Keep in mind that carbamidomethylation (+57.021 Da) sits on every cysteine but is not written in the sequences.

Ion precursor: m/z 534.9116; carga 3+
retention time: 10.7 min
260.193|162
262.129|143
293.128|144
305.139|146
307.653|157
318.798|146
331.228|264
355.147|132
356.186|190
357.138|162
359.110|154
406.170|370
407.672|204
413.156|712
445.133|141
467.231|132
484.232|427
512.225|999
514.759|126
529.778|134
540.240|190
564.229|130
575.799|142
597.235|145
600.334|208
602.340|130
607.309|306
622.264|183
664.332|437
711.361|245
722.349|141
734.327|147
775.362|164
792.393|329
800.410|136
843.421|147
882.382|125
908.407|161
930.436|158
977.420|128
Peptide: AGHM[+15.9949]VPSDQGEM[+15.9949]ALK
Probability correct: 0.99
Runners-up: none close
Modified residues: oxidation on M4 and oxidation on M12
Explained intensity: 53%
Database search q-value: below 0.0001
Protein's organism: Mus musculus
Neutral mass: 1601.713 Da
Stretches of unproven order: A1-M4, S7-D8, E11-M12, L14-K15
Peaks accounted for:
260.193,y2
331.228,y3
607.309,y5
664.332,y6
792.393,y7
413.156,b4
512.225,b5
305.139,b6^2+
406.170,b8^2+
600.334,y6-CH4SO
775.362,y7-NH3
977.420,y9-NH3
484.232,a5

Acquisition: Taxonomy: Mus musculus. Recorded for this sample: material: spleen macrophages; health: beta-thalassemia; genotype: Hbbth3/+ (heterozygous beta1/beta2 globin deletion). Proteins were proteolysed with trypsin. Instrument: timsTOF Pro 2.